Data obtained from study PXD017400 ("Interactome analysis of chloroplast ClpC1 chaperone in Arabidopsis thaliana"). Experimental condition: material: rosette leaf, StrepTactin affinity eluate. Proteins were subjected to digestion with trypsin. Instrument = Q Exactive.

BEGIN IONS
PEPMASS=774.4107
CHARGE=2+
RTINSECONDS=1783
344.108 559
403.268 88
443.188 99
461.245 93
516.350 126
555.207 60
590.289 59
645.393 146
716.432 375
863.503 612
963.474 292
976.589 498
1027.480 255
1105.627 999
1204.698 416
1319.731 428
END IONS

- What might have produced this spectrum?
  #1 NNDVELFAELQKK: 99%

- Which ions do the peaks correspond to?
  403.268 [y3], 443.188 [b4], 516.350 [y4], 555.207 [b5-NH3], 645.393 [y5], 716.432 [y6], 863.503 [y7], 976.589 [y8], 1105.627 [y9], 1204.698 [y10], 1319.731 [y11]

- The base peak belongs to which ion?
  The ion at m/z 1105.627 is y9, corresponding to the last 9 residues (ELFAELQKK), charge 1+.

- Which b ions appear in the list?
  b4.

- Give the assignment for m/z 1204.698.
  Ion: y10. m/z: 1204.698. Corresponds to the last 10 residues (VELFAELQKK), charge 1+.

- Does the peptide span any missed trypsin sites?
  1 skipped, after K12.